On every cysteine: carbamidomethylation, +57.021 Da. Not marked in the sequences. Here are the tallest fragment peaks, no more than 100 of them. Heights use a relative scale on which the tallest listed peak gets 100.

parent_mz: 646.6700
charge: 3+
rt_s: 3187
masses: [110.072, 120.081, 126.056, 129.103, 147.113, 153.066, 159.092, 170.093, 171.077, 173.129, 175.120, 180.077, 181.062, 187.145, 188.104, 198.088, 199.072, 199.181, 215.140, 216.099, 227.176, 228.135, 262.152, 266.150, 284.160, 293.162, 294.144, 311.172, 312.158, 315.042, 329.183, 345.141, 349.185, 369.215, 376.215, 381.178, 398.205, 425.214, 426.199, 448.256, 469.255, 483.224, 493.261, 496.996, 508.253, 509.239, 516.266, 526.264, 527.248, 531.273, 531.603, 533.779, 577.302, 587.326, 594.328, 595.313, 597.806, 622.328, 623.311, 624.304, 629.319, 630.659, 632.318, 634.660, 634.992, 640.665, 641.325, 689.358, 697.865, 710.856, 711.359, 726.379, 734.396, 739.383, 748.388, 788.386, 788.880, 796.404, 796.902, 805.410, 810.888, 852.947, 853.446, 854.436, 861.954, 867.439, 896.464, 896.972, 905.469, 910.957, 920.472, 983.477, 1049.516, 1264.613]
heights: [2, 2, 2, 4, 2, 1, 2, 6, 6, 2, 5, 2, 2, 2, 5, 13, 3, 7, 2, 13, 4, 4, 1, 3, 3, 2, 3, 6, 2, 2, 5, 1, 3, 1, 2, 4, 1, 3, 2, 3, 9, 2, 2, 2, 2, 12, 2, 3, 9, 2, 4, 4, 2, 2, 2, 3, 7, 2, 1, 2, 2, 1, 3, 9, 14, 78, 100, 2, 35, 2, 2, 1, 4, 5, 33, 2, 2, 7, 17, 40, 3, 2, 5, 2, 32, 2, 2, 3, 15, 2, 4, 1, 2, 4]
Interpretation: QSLNTISQEWFRVSSR, probability 99%
Elemental formula: C84H132N26O27
Calculated mass: 1936.9755 Da
Intensity explained: 79%
Cleavages seen: 14 of 15
Protein: KN motif and ankyrin repeat domain-containing protein 4 (KANK4, Q5T7N3)
Position in protein: 775-790
Taxon: Homo sapiens
Order taken from the database: F11-R12
Peak labels: 641.325 = y10^2, 640.665 = precursor-H2O^3, 805.410 = y13^2, 697.865 = y11^2, 748.388 = y12^2, 861.954 = y14^2, 796.902 = y13-NH3^2, 905.469 = y15^2, 216.099 = b2, 198.088 = b2-H2O, 469.255 = y7^2, 527.248 = b5-NH3, 597.806 = y9^2, 796.404 = y13-H2O^2, 311.172 = b3-H2O, 739.383 = y12-H2O^2, 853.446 = y14-NH3^2, 175.120 = y1, 329.183 = b3, 188.104 = a2, 920.472 = y7-NH3, 533.779 = y8^2, 228.135 = internal LN, 734.396 = y6-NH3, 1264.613 = y10-NH3, 199.072 = b2-NH3, 632.318 = y10-H2O^2, 448.256 = y4, 896.972 = y15-H2O^2 M+1, 425.214 = b4-H2O, 349.185 = y3, 526.264 = b5-H2O, 1049.516 = y8-NH3, 159.092 = imm. W, 426.199 = b4-NH3, 215.140 = internal TI, 689.358 = y11-NH3^2, 312.158 = b3-NH3, 587.326 = y5-NH3, 187.145 = internal TI-CO, 896.464 = y15-H2O^2, 120.081 = imm. F, 852.947 = y14-H2O^2, 376.215 = y6^2, 854.436 = b8-H2O, 262.152 = y2, 726.379 = b7-H2O, 983.477 = b9-H2O, 345.141 = internal SQE

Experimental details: The sample was taken from Homo sapiens. The enzyme used for digestion was trypsin. Precursors were fragmented using HCD.